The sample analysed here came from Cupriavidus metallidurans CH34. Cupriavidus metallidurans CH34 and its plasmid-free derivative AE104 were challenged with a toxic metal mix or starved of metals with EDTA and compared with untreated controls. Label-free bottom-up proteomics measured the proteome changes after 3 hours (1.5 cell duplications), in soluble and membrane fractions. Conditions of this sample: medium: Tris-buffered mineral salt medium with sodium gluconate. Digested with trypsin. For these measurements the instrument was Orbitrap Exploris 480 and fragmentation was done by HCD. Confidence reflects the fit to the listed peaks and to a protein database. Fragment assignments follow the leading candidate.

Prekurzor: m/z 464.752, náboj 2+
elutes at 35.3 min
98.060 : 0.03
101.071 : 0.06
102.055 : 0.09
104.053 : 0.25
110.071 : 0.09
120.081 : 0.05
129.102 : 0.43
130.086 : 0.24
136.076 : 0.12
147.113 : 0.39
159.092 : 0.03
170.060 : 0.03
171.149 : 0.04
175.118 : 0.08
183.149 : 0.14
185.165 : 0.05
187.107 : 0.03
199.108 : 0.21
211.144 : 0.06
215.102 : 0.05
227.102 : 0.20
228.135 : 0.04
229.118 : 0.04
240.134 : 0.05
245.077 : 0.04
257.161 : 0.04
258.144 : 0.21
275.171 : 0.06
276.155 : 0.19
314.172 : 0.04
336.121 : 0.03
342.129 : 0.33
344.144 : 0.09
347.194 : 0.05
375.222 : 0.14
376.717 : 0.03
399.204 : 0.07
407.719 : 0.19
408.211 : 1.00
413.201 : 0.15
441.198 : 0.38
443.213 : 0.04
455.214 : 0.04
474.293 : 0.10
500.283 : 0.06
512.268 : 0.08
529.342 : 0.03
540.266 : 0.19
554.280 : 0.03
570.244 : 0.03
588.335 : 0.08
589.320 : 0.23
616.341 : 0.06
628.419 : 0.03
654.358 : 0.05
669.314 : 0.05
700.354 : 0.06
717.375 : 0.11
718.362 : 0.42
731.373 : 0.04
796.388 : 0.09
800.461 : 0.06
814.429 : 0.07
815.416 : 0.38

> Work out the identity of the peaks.
147.113 -> y1, 276.155 -> y2, 375.222 -> y3, 474.293 -> y4, 589.320 -> y5, 718.362 -> y6, 815.416 -> y7, 408.211 -> y7(2+), 211.144 -> b2, 455.214 -> b4, 554.280 -> b5, 129.102 -> y1-18, 130.086 -> y1-17, 258.144 -> y2-18, 700.354 -> y6-18, 399.204 -> y7-18(2+), 183.149 -> a2, 187.107 -> int(DV-28), 199.108 -> int(PE-28), 215.102 -> int(DV), 227.102 -> int(PE), 229.118 -> int(VQ[Deamidated]), 245.077 -> int(ED), 314.172 -> int(DVV), 342.129 -> int(PED), 344.144 -> int(EDV), 441.198 -> int(PEDV), 443.213 -> int(EDVV), 540.266 -> int(PEDVV), 669.314 -> int(PEDVVQ[Deamidated]), 102.055 -> immonium E

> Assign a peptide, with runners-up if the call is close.
LPEDVVQ[Deamidated]K
How sure: probable

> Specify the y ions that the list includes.
y1, y2, y3, y4, y5, y6 and y7.

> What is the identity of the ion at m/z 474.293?
m/z 474.293 represents y4, namely the last 4 residues (VVQK), charge 1+.